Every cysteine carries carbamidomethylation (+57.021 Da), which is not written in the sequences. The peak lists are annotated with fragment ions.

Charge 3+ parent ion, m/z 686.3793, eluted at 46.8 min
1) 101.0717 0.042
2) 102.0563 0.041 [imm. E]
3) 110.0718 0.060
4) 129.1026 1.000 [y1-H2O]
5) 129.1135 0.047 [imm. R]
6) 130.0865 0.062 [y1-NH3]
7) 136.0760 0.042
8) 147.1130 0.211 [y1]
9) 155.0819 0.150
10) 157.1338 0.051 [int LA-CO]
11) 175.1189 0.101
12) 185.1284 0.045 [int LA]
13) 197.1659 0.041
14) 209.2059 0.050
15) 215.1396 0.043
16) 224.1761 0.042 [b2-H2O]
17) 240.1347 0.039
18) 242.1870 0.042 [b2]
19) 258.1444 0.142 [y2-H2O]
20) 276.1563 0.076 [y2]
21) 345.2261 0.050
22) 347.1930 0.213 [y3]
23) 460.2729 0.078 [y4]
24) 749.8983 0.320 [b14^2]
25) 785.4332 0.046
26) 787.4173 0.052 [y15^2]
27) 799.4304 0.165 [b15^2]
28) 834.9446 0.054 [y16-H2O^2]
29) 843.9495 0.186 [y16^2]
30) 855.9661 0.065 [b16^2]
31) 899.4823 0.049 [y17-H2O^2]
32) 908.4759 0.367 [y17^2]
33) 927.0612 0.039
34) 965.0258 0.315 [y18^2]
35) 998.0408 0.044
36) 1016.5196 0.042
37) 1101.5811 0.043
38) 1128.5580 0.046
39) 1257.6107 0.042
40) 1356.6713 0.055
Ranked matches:
- KLELSDNRVSGGLEVLAEK	confident
Formula: C88H153N25O31; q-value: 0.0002; Protein match: Acidic leucine-rich nuclear phosphoprotein 32 family member A (ANP32A, P39687); Residues: 68-86; Organism: Homo sapiens; Measured neutral mass: 2056.116 Da; Order not shown by the fragments: S5-E14

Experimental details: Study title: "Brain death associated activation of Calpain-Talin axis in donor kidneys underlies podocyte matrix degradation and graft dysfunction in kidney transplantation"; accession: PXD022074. Origin (species): Homo sapiens. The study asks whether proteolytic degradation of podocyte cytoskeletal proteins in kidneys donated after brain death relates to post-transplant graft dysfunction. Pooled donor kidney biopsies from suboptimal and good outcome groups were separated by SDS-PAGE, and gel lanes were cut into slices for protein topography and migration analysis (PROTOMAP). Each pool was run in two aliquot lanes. The sample: run type: fraction series; material: kidney cortex biopsy, pooled; fraction: gel slice 17. The protein sample was treated with trypsin for digestion. Spectrometer: Q Exactive HF.